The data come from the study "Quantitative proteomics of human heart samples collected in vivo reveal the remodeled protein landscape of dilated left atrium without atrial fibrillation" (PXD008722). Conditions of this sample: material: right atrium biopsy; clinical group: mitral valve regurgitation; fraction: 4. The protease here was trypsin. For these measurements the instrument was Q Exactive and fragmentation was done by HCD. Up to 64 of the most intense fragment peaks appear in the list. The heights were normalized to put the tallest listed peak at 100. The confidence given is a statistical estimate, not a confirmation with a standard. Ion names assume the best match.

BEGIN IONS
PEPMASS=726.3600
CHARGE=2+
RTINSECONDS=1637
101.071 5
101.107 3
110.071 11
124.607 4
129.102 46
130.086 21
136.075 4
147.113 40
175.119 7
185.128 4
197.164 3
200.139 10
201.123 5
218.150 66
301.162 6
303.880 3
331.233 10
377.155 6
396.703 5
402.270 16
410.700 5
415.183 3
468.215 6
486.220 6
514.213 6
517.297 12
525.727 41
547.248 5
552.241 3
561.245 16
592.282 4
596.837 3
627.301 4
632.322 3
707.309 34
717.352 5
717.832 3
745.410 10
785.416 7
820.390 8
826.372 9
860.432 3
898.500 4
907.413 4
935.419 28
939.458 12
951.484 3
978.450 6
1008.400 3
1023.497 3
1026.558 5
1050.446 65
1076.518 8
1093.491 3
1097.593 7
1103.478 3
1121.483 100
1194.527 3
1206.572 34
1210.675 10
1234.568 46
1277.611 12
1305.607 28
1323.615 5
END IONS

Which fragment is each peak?
147.113 (y1 +K), 218.150 (y2 +A), 331.233 (y3 +I), 402.270 (y4 +A), 517.297 (y5 +D), 632.322 (y6 +D), 745.410 (y7 +I), 860.432 (y8 +D), 1023.497 (y9 +Y), 301.162 (b3 +SGR), 592.282 (b5 +QY), 707.309 (b6 +D), 820.390 (b7 +I), 410.700 (b7++), 935.419 (b8 +D), 468.215 (b8++), 1050.446 (b9 +D), 525.727 (b9++), 1121.483 (b10 +A), 561.245 (b10++), 1234.568 (b11 +I), 1305.607 (b12 +A), 129.102 (y1-H2O), 130.086 (y1-NH3), 200.139 (y2-H2O), 201.123 (y2-NH3), 1103.478 (b10-H2O), 552.241 (b10-H2O++), 1093.491 (a10), 1206.572 (a11), 1277.611 (a12), 717.352 (precursor-H2O++), 185.128 (int. AI), 415.183 (int. IDDA), 101.071 (imm(Q)), 101.107 (imm(K)), 136.075 (imm(Y))

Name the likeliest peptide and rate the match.
1) SGRQYDIDDAIAK, 0.99

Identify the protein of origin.
Plectin (PLEC, Q15149), residues 4336 to 4348.

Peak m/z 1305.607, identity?
m/z 1305.607 is identified as b12, representing the first 12 residues (SGRQYDIDDAIA), charge 1+.

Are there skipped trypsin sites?
Cleavage did not occur after R3; the total is 1.